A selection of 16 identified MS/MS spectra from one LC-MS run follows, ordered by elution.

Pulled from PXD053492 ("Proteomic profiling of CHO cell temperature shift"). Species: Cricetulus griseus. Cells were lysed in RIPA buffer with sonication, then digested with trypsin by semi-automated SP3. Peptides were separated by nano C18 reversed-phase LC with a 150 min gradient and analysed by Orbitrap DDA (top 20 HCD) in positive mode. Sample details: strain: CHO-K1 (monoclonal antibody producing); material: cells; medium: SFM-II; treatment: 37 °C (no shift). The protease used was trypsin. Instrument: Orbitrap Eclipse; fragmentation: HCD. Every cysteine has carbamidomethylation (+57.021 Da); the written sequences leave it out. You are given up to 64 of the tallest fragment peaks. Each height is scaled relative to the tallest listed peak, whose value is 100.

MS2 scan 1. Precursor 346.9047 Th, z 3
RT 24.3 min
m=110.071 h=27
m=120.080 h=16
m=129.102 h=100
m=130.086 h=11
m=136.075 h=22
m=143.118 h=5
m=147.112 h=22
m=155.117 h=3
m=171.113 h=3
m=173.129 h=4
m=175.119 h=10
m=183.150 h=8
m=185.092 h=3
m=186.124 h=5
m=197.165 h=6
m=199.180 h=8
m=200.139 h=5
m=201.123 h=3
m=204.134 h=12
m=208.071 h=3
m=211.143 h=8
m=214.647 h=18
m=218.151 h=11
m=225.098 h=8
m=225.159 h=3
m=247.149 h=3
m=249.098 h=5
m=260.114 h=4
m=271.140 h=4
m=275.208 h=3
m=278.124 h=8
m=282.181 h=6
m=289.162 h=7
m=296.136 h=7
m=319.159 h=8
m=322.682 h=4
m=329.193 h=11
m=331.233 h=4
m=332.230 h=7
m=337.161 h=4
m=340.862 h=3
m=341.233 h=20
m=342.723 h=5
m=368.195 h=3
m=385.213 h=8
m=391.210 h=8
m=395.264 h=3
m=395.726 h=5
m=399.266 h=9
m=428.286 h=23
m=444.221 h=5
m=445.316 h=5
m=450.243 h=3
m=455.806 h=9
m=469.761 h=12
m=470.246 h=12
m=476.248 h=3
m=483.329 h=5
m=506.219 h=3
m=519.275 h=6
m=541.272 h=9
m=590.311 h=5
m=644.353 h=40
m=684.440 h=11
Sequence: KLLGAKPLAK
Assignment confidence: almost certain, 99%
Runners-up: none
Peak labels:
y1-H2O 129.102
y1-NH3 130.086
y1 147.112
y2-H2O 200.139
y2-NH3 201.123
y4++ 214.647
y2 218.151
b2-NH3 225.159
PLA internal 282.181
y3 331.233
p-NH3+++ 341.233
y7++ 342.723
b4-NH3 395.264
y8++ 399.266
y4 428.286
y9++ 455.806
b5 483.329
y7 684.440

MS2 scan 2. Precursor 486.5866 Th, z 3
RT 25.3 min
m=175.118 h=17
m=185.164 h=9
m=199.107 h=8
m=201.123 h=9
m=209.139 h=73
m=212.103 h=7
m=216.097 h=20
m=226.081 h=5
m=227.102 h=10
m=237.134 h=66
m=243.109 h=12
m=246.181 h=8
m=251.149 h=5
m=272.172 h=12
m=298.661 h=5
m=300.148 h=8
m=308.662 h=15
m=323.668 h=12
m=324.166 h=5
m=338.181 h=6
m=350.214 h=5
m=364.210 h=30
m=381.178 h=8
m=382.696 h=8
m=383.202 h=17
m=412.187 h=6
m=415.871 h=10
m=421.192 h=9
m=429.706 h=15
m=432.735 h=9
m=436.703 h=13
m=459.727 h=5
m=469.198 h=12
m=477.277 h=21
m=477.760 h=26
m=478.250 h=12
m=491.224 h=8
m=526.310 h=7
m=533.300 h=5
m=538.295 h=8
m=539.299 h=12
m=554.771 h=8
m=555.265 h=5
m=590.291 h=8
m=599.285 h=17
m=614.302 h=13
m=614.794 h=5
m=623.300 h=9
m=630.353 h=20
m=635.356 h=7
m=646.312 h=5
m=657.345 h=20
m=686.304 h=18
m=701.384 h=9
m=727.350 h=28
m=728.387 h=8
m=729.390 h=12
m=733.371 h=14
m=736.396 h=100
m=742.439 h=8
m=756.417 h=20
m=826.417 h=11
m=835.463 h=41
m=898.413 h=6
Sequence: VLHTALHSSSSYR
Assignment confidence: highly likely, 90%
Runners-up: none
Peak labels:
y1 175.118
a2 185.164
y5++ 300.148
y2 338.181
b3 350.214
y7++ 412.187
y11+++ 415.871
y8-H2O++ 459.727
y10++ 554.771
y5 599.285
y11-H2O++ 614.302
y11-NH3++ 614.794
y11++ 623.300
y6 686.304

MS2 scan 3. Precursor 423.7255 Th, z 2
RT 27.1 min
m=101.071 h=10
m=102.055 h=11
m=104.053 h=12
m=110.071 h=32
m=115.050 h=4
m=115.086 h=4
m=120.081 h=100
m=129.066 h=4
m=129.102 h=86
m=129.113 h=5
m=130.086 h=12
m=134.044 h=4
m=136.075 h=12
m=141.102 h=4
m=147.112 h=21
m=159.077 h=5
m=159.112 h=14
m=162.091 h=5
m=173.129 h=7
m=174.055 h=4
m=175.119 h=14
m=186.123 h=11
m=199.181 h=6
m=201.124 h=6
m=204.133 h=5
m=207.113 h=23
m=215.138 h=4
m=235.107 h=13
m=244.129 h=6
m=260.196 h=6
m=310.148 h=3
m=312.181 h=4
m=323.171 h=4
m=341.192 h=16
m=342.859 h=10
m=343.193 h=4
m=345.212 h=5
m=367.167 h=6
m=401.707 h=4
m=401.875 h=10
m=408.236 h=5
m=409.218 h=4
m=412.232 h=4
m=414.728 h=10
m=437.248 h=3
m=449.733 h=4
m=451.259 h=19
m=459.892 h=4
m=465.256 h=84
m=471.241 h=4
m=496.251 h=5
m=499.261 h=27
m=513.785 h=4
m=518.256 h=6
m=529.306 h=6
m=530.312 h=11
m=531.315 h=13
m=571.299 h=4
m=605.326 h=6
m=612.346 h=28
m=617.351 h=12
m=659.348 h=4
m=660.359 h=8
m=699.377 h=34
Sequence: FSISAHGK
Assignment confidence: almost certain, 99%
Runners-up: none
Peak labels:
imm(H) 110.071
imm(F) 120.081
y1-H2O 129.102
y1-NH3 130.086
y1 147.112
y2-H2O 186.123
y2 204.133
a2 207.113
b2 235.107
y3 341.192
ISAH internal 409.218
y4 412.232
y5 499.261
y6 612.346
y7 699.377

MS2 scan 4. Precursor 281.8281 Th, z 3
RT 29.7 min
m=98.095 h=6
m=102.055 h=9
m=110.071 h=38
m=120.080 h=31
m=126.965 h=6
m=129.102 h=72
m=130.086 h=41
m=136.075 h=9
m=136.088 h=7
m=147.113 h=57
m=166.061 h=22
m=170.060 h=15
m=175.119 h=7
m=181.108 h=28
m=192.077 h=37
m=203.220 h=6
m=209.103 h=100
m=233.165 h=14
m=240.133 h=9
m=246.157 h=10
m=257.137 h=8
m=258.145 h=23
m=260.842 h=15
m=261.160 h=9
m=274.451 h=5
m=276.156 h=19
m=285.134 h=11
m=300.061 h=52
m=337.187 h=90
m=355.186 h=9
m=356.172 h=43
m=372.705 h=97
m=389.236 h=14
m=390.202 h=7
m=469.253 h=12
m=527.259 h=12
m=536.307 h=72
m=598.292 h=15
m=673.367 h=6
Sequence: VAHFLEK
Assignment confidence: almost certain, 99%
Runners-up: none
Peak labels:
imm(E) 102.055
imm(H) 110.071
imm(F) 120.080
y1-H2O 129.102
y1-NH3 130.086
y1 147.113
AH-CO internal 181.108
AH internal 209.103
FL-CO internal 233.165
HF-CO internal 257.137
y2-H2O 258.145
FL internal 261.160
y2 276.156
HF internal 285.134
y5++ 337.187
AHF internal 356.172
y6++ 372.705
y3 389.236
FLE internal 390.202
AHFL internal 469.253
HFLE internal 527.259
y4 536.307
y5 673.367

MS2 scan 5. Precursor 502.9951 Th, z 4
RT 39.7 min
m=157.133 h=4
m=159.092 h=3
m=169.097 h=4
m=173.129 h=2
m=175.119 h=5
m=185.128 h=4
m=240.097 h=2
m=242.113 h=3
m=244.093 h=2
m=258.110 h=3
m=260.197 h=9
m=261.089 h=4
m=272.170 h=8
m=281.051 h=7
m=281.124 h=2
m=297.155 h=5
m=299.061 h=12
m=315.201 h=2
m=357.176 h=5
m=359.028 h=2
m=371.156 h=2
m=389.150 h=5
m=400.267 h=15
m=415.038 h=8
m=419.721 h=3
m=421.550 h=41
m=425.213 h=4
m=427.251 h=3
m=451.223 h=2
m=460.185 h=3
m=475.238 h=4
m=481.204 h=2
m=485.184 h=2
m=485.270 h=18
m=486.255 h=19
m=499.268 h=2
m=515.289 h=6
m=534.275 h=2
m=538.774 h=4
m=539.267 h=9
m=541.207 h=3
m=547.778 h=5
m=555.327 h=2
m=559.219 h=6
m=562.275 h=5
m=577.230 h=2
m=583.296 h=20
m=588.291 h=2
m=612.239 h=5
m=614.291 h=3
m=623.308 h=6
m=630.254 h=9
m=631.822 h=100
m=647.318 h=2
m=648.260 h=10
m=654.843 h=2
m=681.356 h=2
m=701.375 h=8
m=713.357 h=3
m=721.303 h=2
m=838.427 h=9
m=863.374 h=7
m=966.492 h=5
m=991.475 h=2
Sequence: MEQSTAVPAQQHWDKPR
Assignment confidence: almost certain, 99%
Runners-up: none
Peak labels:
imm(W) 159.092
PA internal 169.097
y1 175.119
EQ-H2O internal 240.097
EQ internal 258.110
b2 261.089
y2 272.170
PAQ internal 297.155
b3 389.150
y3 400.267
y6++ 419.721
y10+++ 421.550
PAQQ internal 425.213
y7-NH3++ 475.238
y4 515.289
y8-H2O++ 538.774
y8-NH3++ 539.267
y8++ 547.778
b5-H2O 559.219
PAQQH internal 562.275
b5 577.230
y9++ 583.296
y10-NH3++ 623.308
b6-H2O 630.254
y10++ 631.822
b6 648.260
y11++ 681.356
y5 701.375
y6 838.427
y7 966.492

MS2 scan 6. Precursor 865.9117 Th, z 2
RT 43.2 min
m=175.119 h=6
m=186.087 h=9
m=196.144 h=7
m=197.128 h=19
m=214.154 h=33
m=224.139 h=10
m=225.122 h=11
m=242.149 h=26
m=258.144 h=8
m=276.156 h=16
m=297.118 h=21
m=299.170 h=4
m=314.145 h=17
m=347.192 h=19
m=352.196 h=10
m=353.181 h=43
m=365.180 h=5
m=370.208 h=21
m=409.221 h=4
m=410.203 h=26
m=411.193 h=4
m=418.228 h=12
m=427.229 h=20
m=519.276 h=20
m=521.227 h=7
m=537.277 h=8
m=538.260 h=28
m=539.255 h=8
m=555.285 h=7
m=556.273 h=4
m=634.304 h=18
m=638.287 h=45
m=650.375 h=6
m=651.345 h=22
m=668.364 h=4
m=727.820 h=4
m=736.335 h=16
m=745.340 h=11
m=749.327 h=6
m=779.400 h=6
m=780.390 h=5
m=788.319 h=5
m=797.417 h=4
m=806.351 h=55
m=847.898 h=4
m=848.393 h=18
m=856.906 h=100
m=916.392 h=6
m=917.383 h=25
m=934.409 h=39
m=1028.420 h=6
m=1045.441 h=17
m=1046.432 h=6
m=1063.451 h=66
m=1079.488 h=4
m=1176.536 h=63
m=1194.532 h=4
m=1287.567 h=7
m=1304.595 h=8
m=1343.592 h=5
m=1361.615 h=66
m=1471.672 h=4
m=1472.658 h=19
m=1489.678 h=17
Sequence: QLQGQLEQGDDTAAEK
Assignment confidence: almost certain, 99%
Runners-up: none
Peak labels:
QG internal 186.087
a2 214.154
b2-H2O 224.139
b2-NH3 225.122
b2 242.149
y2-H2O 258.144
y2 276.156
LQG internal 299.170
QGQ internal 314.145
y3 347.192
b3-H2O 352.196
b3-NH3 353.181
b3 370.208
b4-H2O 409.221
b4-NH3 410.203
y4 418.228
b4 427.229
y5 519.276
b5-H2O 537.277
b5-NH3 538.260
b5 555.285
y6 634.304
b6-NH3 651.345
y14-H2O++ 736.335
y14++ 745.340
y7 749.327
b7-H2O 779.400
b7-NH3 780.390
b7 797.417
y8 806.351
p-H2O++ 856.906
y9-H2O 916.392
y9-NH3 917.383
y9 934.409
y10-H2O 1045.441
y10-NH3 1046.432
y10 1063.451
y11 1176.536
b11-H2O 1194.532
y12-NH3 1287.567
y12 1304.595
y13 1361.615
y14-H2O 1471.672
y14-NH3 1472.658
y14 1489.678

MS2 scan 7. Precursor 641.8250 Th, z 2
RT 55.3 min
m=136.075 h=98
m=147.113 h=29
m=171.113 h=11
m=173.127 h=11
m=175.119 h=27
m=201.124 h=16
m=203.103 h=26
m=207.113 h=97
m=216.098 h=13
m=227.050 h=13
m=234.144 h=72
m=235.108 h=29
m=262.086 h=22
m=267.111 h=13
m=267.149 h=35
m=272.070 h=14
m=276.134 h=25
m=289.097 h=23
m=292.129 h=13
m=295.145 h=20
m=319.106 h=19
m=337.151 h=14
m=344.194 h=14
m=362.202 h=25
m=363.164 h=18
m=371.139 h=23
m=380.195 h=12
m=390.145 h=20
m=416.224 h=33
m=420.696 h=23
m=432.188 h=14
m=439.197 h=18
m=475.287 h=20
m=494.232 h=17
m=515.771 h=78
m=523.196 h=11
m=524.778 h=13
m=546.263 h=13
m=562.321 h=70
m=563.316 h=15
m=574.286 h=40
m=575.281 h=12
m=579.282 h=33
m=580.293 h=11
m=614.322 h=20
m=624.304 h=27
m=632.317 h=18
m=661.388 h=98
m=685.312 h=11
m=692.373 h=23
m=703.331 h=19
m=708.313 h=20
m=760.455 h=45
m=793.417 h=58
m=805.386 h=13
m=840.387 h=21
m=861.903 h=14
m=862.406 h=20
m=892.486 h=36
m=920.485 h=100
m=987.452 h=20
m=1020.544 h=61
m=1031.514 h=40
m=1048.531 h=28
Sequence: AYQCVVSLQSK
Assignment confidence: almost certain, 99%
Runners-up: none
Peak labels:
imm(Y) 136.075
y1 147.113
SL-CO internal 173.127
SL internal 201.124
a2 207.113
QS internal 216.098
y2 234.144
b2 235.108
QC internal 289.097
YQ internal 292.129
y3-H2O 344.194
y3 362.202
b3 363.164
y4 475.287
y9-H2O++ 515.771
b4 523.196
y9++ 524.778
y5 562.321
y6 661.388
y7 760.455
y8 920.485
Looks chimeric with: TCGAVTLYPSGR, charge 2, m/z 641.31; its peaks: y1 175.119, b2 262.086, b3 319.106, b4 390.145, y4 416.224, y6 692.373, y7 793.417, y8 892.486, y10 1020.544

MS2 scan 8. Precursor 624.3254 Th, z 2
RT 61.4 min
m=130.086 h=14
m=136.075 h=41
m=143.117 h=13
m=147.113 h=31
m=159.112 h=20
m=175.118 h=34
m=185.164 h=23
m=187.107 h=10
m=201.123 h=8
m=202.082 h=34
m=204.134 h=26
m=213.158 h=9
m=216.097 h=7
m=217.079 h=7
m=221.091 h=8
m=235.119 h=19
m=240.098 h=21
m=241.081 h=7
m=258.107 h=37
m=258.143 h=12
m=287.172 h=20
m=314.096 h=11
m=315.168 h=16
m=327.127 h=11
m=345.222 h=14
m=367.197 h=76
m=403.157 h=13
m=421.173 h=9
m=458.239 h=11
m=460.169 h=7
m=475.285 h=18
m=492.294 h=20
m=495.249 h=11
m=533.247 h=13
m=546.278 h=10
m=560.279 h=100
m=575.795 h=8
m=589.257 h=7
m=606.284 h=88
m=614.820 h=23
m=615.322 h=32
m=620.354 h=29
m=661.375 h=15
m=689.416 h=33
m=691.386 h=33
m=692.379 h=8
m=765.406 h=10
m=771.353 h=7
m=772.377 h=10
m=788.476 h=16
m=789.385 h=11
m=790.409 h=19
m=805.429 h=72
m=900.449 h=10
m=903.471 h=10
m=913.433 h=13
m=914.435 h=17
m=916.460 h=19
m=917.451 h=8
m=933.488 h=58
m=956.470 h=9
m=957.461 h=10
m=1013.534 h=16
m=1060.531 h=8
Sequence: DSEQVTISLQK
Assignment confidence: highly likely, 90%
Runners-up: none
Peak labels:
y1-NH3 130.086
y1 147.113
y2-NH3 258.143
b3-H2O 314.096
b4 460.169
y4 475.285
p-H2O++ 615.322
y6 689.416
y7 788.476

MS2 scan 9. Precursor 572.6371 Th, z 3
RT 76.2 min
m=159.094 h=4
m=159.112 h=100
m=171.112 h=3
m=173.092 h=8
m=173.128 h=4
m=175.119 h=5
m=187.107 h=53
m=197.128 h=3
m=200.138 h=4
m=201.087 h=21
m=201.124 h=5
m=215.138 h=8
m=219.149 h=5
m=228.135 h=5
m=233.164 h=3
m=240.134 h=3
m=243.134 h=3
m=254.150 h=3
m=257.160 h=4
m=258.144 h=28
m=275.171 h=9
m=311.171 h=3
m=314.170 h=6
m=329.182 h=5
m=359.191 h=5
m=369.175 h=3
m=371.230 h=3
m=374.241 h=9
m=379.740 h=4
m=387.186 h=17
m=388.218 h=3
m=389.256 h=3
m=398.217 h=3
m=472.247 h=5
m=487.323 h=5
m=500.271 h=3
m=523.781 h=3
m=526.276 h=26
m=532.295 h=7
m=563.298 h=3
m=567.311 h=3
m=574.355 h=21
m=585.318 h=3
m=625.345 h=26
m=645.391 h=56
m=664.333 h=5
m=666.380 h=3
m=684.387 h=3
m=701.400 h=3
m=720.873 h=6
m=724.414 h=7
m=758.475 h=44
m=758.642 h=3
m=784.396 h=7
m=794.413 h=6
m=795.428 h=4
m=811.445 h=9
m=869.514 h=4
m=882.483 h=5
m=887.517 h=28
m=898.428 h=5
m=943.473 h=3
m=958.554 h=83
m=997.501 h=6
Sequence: KFISDKDASVVGFFR
Assignment confidence: highly likely, 90%
Runners-up: none
Peak labels:
y1 175.119
b3 389.256
y4 526.276
y10++ 563.298
y5 625.345
y12++ 664.333
b6-H2O 701.400
y13++ 720.873
y6 724.414
y14++ 794.413
y7 811.445
y8 882.483
y9 997.501
Looks chimeric with: SVAEIASLVQK, charge 2, m/z 572.83; its peaks: b2 187.107, b3 258.144, y2 275.171, y3 374.241, b4 387.186, y4 487.323, b5 500.271, y5 574.355, y6 645.391, y7 758.475, y8 887.517, y9 958.554

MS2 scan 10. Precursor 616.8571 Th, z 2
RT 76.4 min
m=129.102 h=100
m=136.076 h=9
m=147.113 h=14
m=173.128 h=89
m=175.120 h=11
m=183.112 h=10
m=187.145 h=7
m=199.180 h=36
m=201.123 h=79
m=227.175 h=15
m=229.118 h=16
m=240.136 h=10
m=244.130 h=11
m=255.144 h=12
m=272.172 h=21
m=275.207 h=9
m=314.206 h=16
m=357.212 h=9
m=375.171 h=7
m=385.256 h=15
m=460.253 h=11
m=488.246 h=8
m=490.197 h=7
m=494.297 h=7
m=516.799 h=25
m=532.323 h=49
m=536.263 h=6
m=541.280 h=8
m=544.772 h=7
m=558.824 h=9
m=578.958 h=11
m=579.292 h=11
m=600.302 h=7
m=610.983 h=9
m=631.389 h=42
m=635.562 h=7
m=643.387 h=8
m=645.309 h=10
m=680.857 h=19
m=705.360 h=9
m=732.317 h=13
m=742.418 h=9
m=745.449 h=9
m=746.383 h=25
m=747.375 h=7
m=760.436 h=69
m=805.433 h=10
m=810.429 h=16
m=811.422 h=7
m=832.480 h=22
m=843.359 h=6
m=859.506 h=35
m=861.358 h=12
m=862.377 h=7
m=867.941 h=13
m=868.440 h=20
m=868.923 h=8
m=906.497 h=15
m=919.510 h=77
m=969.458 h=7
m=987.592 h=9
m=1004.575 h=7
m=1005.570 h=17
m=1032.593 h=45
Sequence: SLLSSLDELKK
Assignment confidence: almost certain, 99%
Runners-up: none
Peak labels:
y1-H2O 129.102
y1 147.113
a2 173.128
b2-H2O 183.112
b2 201.123
y2 275.207
b3 314.206
y8++ 460.253
y9++ 516.799
y6 745.449
y7 832.480
y8 919.510
y9 1032.593
Looks chimeric with: LDKMDEEKVEVFLPR, charge 3, m/z 616.65; its peaks: y1 175.120, b2 229.118, y2 272.172, b3 357.212, y3 385.256, y4 532.323, y5 631.389, y6 760.436, y7 859.506, y8 987.592

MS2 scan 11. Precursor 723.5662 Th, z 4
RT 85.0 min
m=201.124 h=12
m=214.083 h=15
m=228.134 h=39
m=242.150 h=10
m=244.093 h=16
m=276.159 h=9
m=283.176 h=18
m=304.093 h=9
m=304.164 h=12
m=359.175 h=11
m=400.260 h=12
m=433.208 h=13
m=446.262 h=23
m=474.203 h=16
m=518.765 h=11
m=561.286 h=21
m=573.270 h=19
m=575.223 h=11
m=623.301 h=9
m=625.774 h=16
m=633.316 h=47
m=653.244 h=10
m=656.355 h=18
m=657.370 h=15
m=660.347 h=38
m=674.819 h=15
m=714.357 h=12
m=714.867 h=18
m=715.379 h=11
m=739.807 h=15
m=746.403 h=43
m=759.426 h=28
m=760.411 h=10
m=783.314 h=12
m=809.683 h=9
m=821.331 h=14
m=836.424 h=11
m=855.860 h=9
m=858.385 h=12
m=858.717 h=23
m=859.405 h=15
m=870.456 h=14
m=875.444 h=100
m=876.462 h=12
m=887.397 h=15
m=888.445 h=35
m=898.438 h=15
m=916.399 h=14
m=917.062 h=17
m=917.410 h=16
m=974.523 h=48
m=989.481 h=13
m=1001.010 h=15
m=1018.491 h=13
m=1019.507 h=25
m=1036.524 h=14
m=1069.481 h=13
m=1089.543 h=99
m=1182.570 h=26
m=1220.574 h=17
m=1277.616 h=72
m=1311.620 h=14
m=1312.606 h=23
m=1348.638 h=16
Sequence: GSSSFECTHYSSHLEYMEVVDGLEK
Assignment confidence: almost certain, 99%
Runners-up: none
Peak labels:
b3-H2O 214.083
y2 276.159
y4 446.262
y5 561.286
y6 660.347
y7 759.426
y21+++ 858.385
y21+++ isotope 858.717
y15-H2O++ 859.405
y8-H2O 870.456
y22+++ 887.397
y23+++ 916.399
y17++ 1018.491
y9 1019.507
y10 1182.570
y11 1311.620
Looks chimeric with: VAGMDVELTVEER, charge 2, m/z 724.35; its peaks: b3 228.134, y2 304.164, b4 359.175, y3 433.208, b5 474.203, b6 573.270, y6 746.403, y7 875.444, y8 974.523, y9 1089.543, y12 1348.638

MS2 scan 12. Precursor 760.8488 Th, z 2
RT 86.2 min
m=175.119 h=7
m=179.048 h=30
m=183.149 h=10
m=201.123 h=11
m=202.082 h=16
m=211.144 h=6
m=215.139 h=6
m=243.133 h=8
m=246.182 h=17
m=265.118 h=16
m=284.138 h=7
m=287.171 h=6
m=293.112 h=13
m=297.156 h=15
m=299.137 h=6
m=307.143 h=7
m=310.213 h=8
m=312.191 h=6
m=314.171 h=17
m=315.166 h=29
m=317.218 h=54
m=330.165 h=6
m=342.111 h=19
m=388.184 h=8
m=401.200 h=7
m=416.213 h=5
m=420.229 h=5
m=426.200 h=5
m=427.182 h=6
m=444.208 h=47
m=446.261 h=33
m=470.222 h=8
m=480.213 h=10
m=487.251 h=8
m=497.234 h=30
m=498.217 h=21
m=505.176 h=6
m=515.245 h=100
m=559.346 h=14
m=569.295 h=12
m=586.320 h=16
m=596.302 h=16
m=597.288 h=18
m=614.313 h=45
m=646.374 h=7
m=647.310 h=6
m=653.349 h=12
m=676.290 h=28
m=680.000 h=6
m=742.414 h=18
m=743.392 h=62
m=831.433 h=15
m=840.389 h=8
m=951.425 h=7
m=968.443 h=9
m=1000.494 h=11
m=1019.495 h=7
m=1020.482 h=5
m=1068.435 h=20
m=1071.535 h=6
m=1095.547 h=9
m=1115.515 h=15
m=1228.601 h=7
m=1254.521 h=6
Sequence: EYLFQEQYLCK
Assignment confidence: highly likely, 90%
Runners-up: none
Peak labels:
a2 265.118
b2 293.112
y2 307.143
b3-H2O 388.184
y3 420.229
y6 840.389
y7-NH3 951.425
y7 968.443
y8 1115.515
y9 1228.601

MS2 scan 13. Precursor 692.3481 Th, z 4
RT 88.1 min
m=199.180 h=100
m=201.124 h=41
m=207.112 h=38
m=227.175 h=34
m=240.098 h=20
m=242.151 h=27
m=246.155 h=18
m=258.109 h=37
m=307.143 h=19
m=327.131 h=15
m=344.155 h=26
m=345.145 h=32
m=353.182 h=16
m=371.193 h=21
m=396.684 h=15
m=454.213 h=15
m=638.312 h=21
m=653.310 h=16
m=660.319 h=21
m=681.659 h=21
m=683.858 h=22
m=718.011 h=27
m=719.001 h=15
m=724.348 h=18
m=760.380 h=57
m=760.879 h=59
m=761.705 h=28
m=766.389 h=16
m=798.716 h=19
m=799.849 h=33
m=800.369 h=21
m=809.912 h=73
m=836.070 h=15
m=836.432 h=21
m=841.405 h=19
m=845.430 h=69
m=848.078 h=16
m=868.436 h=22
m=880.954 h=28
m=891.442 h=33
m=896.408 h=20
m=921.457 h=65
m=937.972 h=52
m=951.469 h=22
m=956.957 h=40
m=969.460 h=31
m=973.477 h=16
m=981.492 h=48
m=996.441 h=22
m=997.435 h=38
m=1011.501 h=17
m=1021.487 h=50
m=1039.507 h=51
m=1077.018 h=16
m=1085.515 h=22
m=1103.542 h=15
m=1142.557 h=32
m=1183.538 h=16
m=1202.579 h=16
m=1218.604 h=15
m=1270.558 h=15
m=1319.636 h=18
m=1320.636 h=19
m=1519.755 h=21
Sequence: LLEQLQEMGQEKEQLTQDLHEAR
Assignment confidence: highly likely, 90%
Runners-up: none
Peak labels:
a2 199.180
b2 227.175
y2 246.155
LEQ-H2O internal 353.182
LEQ internal 371.193
y16+++ 638.312
y19+++ 761.705
y7 868.436
y15++ 891.442
y8-H2O 951.469
y16++ 956.957
y8 969.460
y17++ 1021.487
y18++ 1085.515
Looks chimeric with: ISNAAVSITDHTVLAQFCK, charge 3, m/z 692.35; its peaks: b2 201.124, y2 307.143, y3 454.213, y5 653.310, y6 766.389, y11 1319.636, y13 1519.755

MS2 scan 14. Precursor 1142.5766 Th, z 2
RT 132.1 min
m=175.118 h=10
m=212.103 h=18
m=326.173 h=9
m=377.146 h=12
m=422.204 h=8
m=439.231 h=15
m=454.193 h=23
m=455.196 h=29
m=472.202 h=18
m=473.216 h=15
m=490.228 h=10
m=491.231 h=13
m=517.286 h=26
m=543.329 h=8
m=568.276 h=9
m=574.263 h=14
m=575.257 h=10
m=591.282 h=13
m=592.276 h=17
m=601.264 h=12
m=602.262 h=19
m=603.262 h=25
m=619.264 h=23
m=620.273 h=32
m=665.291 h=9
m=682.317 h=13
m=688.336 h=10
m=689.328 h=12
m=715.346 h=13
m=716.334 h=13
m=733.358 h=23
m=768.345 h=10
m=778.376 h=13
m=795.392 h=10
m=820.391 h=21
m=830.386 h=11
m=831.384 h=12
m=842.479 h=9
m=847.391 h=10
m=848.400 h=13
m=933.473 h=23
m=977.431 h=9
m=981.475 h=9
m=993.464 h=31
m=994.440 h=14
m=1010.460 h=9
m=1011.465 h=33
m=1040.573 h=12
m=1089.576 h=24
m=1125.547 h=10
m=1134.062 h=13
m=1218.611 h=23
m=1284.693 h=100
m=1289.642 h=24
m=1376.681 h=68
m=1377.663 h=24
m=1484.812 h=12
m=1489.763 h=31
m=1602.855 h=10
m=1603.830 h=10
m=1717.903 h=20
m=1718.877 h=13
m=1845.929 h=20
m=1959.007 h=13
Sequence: NPNLQDLLSAEGVLSTDGVWR
Assignment confidence: almost certain, 99%
Runners-up: none
Peak labels:
y1 175.118
b2 212.103
b4-NH3 422.204
b4 439.231
y4 517.286
b6-NH3 665.291
b6 682.317
y6-H2O 715.346
y6-NH3 716.334
y6 733.358
b7-NH3 778.376
b7 795.392
y7 820.391
y8 933.473
y10 1089.576
p-NH3++ 1134.062
y11 1218.611
y12 1289.642
y13 1376.681
y14 1489.763
y15 1602.855
y16 1717.903
y17 1845.929
y18 1959.007

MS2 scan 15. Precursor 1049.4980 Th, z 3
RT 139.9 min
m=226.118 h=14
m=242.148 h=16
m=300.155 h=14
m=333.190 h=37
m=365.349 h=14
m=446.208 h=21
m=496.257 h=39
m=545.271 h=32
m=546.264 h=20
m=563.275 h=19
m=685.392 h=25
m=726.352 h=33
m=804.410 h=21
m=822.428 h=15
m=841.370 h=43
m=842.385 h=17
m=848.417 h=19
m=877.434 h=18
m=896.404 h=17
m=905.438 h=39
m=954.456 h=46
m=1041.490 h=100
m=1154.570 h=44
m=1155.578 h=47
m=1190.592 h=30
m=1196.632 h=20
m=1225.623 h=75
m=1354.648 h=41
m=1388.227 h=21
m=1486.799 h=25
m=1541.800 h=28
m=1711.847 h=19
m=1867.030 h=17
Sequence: FSQTVLGADAEALTDSWEALSLDTEYWK
Assignment confidence: highly likely, 90%
Runners-up: none
Peak labels:
LGA internal 242.148
y2 333.190
b4-H2O 446.208
y3 496.257
b5-H2O 545.271
b5-NH3 546.264
b5 563.275
y5 726.352
b8 804.410
y6 841.370
y7 954.456
y8 1041.490
y9 1154.570
y9 isotope 1155.578
b12 1190.592
y10 1225.623
y11 1354.648

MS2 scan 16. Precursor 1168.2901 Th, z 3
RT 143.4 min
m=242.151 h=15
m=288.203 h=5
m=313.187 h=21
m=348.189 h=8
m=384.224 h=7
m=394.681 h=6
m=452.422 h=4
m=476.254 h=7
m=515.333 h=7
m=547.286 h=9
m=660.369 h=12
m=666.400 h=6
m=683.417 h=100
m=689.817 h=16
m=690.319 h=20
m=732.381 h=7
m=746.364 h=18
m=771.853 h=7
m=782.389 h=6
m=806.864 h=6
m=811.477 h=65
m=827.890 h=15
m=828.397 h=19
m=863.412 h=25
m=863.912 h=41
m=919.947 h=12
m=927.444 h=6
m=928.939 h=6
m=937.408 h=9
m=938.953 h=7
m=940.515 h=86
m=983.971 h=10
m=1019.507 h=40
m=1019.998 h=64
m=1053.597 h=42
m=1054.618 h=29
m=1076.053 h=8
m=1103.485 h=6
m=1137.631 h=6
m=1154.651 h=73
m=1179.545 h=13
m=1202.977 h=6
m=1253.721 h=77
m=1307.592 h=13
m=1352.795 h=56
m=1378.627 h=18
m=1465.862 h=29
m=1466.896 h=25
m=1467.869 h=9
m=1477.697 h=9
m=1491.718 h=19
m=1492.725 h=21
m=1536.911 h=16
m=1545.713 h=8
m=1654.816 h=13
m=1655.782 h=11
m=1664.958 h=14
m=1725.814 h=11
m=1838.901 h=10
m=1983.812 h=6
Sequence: YLCDEQKELQALYALQALVVTLEQPANLLR
Assignment confidence: almost certain, 99%
Runners-up: none
Peak labels:
LQ internal 242.151
y2 288.203
LQA internal 313.187
ALY internal 348.189
ALQA internal 384.224
y4 515.333
y6-NH3 666.400
y6 683.417
b11++ 689.817
b11++ isotope 690.319
b12++ 746.364
y7 811.477
b13++ 827.890
b13++ isotope 828.397
b14++ 863.412
b14++ isotope 863.912
b15++ 919.947
b7 937.408
y8 940.515
b16++ 983.971
b17++ 1019.507
y9 1053.597
y19-NH3++ 1054.618
b18++ 1076.053
y10-NH3 1137.631
y10 1154.651
b9 1179.545
y11 1253.721
b10 1307.592
y12 1352.795
b11 1378.627
y13 1465.862
b12 1491.718
b12 isotope 1492.725
y14 1536.911
y15 1664.958
b14 1725.814
b15 1838.901